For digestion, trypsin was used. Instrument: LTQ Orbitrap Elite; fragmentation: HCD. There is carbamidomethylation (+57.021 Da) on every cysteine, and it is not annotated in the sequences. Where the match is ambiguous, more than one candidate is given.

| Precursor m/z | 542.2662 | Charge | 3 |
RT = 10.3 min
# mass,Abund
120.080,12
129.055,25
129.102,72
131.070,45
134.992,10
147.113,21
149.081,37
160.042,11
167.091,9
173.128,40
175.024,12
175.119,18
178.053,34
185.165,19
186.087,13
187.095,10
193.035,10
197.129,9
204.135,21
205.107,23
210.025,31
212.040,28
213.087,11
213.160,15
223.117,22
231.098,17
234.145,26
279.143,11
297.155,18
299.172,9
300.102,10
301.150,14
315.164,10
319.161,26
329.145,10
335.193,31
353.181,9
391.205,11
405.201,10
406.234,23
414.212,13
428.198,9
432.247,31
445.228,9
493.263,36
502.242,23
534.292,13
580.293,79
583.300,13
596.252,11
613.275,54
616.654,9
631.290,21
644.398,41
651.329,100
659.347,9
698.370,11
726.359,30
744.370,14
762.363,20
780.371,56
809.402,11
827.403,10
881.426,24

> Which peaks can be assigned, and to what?
147.11: y1; 234.15: y2; 335.19: y3; 406.23: y4; 493.26: y5; 580.29: y6; 651.33: y7; 780.37: y8; 881.43: y9; 631.29: b6; 744.37: b7; 129.10: y1-H2O; 762.36: y8-H2O; 300.10: b3-H2O; 428.20: b4-H2O; 613.28: b6-H2O; 726.36: b7-H2O; 827.40: b8-H2O; 414.21: b8-H2O^2; 299.17: internal-GQL

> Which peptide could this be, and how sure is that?
EGMKGQLTEASSATSK [confident, 99%]

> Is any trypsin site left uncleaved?
Number missed: 1, directly after K4.

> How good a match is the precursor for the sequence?
The deviation from the calculated m/z of 542.2664 is -0.4 ppm.